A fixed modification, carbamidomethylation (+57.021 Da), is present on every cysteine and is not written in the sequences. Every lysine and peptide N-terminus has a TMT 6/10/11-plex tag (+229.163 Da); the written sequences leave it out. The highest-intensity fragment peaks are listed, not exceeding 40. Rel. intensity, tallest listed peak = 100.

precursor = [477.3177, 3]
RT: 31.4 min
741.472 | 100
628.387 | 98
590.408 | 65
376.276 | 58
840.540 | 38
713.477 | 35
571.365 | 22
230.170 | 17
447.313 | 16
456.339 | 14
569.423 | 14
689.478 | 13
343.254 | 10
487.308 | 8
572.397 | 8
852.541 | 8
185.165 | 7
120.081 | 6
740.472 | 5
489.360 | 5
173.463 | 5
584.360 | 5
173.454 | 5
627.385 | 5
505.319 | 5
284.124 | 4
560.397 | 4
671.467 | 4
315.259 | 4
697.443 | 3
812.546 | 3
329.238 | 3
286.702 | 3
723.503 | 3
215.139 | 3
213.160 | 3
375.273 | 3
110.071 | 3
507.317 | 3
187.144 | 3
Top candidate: LIDGIVLTK
Match confidence: 98%
Close rivals: -
PTMs: only the fixed ones
Monoisotopic mass: 1428.9321 Da
Mass error: -0.6 ppm
Bond coverage: 7 of 8
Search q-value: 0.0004
Protein: Signal recognition particle receptor subunit alpha (SRPRA, P08240)
Taxon: Homo sapiens
Ions assigned:
mz,ion
185.165,int IV-CO
187.144,int LT-CO
213.160,int IV
215.139,int LT
230.170,tag ion
286.702,y3-H2O(2+)
315.259,a1
343.254,b1
376.276,y1
456.339,b2
571.365,b3
572.397,y3-H2O
590.408,y3
628.387,b4
671.467,y4-H2O
689.478,y4
713.477,a5
741.472,b5
812.546,a6
840.540,b6

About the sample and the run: The specimen is from Homo sapiens. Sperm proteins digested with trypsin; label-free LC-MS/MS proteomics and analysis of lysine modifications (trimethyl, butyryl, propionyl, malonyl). Recorded for this sample: material: sperm from semen; clinical group: normal. The protein sample was treated with trypsin for digestion. MS2 spectra: HCD, acquired on Orbitrap Fusion.